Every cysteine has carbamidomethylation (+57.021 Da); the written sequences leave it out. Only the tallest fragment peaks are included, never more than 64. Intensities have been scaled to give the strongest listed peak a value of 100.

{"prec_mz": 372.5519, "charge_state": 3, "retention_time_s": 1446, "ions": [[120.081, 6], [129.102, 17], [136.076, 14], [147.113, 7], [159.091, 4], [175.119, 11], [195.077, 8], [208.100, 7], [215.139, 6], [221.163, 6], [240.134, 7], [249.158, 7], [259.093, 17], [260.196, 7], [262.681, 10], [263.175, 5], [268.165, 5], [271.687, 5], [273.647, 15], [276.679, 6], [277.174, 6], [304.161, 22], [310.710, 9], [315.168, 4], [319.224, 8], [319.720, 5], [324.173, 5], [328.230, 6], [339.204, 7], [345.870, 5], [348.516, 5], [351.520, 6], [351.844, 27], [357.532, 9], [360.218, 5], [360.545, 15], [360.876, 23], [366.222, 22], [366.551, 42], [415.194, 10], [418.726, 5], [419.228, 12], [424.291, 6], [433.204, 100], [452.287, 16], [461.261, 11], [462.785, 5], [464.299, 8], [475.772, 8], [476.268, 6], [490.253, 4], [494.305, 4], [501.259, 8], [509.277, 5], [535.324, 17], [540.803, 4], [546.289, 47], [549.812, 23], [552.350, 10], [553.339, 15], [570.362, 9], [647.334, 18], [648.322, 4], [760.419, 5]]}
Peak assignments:
y1 +R 175.119
y2 +E 304.161
y3 +E 433.204
y4 +L 546.289
y4++ 273.647
y5 +T 647.334
y5++ 324.173
y6 +L 760.419
b5 570.362
y3-H2O 415.194
y3-H2O++ 208.100
y5-H2O++ 315.168
b2-NH3 240.134
b2-H2O++ 120.081
b3-NH3 339.204
b4-NH3 452.287
b5-H2O 552.350
b5-NH3 553.339
b5-H2O++ 276.679
b5-NH3++ 277.174
prec-H2O+++ 366.551
int. LT 215.139
int. EE 259.093
Ranking:
1) QKVLTLEER (confident)
Modified residues: none | Share of listed intensity explained: 51% | Bonds covered: 6 of 8

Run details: Sample conditions: run type: standard. MS/MS fragmentation: HCD. Sample: chemically synthesised peptides.